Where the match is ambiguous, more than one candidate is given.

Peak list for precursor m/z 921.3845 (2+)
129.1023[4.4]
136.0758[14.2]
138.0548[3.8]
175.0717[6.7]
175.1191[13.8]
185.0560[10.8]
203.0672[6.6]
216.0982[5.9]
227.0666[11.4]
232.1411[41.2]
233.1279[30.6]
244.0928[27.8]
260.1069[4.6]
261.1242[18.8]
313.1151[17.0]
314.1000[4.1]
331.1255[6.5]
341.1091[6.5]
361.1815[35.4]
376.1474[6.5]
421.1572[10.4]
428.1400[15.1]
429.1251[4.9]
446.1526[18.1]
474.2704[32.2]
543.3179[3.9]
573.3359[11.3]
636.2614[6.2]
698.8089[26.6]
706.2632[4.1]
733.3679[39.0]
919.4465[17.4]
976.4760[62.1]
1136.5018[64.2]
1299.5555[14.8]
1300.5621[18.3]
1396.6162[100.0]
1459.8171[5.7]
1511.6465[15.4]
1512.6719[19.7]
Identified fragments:
175.12	y1 +R
232.14	y2 +G
361.18	y3 +E
474.27	y4 +I
573.34	y5 +V
733.37	y6 +C(cam)
919.45	y7 +W
976.48	y8 +G
1136.50	y9 +C(cam)
1299.56	y10 +Y
1396.62	y11 +P
698.81	y11^2+
1511.65	y12 +D
203.07	b2 +DS
331.13	b3 +Q
446.15	b4 +D
706.26	b6 +PY
185.06	b2-H2O
313.12	b3-H2O
314.10	b3-NH3
428.14	b4-H2O
429.13	b4-NH3
175.07	a2
216.10	SQ internal
233.13	PY-CO internal
244.09	QD internal
260.11	C(cam)V internal
261.12	PY internal
421.16	PYC(cam) internal
136.08	immonium Y
1300.56	y10 isotope
Top candidate: DSQDPYC(cam)GWC(cam)VIEGR
Probability: 99%
Elemental formula: C77H112N22O27S2
Intensity explained: 91%
Bonds covered: 13 of 14
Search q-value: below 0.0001
Neutral mass: 1840.754 Da

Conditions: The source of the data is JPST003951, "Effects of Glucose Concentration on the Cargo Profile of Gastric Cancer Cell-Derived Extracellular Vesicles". The material is from Mus musculus. Experimental condition: strain: GAN-KP gastric cancer cells; material: extracellular vesicles from conditioned medium. Protein cleavage by trypsin. The experiment used Q Exactive as its mass spectrometer.